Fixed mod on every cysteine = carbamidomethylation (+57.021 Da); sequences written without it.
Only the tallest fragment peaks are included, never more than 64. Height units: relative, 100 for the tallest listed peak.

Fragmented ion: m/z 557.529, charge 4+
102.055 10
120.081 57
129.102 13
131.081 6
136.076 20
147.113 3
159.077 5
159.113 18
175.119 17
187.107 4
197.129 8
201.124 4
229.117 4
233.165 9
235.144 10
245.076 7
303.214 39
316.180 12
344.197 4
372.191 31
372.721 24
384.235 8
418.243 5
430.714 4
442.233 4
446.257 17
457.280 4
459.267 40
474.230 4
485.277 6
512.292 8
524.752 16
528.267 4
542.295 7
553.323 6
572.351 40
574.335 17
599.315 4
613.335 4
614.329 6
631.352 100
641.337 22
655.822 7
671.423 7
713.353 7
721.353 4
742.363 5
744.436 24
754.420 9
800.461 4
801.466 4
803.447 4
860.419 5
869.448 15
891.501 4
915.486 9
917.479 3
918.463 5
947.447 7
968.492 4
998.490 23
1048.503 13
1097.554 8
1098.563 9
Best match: GTSAFKEPVYVTSFCHQLR
How sure: 99%
Modifications: only the fixed ones | Chemical formula: C100H151N27O29S | Calculated mass: 2226.0892 Da | Share of listed intensity explained: 23% | Bond coverage: 9 of 18 | Protein: Broad substrate specificity ATP-binding cassette transporter ABCG2 (Abcg2, Q7TMS5) | Order taken from the database: G1-T2, S3-E7, P8-V9, Y10-V11, H16-L18
Fragment ions: {"102.055": "Imm-E", "120.081": "Imm-F", "131.081": "a2+", "136.076": "Imm-Y", "159.077": "b2+", "175.119": "y1+", "430.714": "y6++", "474.230": "y7++", "524.752": "y8++", "553.323": "y4+", "655.822": "y10++", "713.353": "y5+", "721.353": "b7+", "860.419": "y6+", "917.479": "b9+", "947.447": "y7+", "1048.503": "y8+"}

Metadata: Origin (species): Mus musculus. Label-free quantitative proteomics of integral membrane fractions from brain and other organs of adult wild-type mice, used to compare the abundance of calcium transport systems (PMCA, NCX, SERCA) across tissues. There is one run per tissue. Sample details: genotype: wild type; material: kidney; extract: integral membrane fraction (carbonate-extracted); time: adult. Digestion enzyme: trypsin.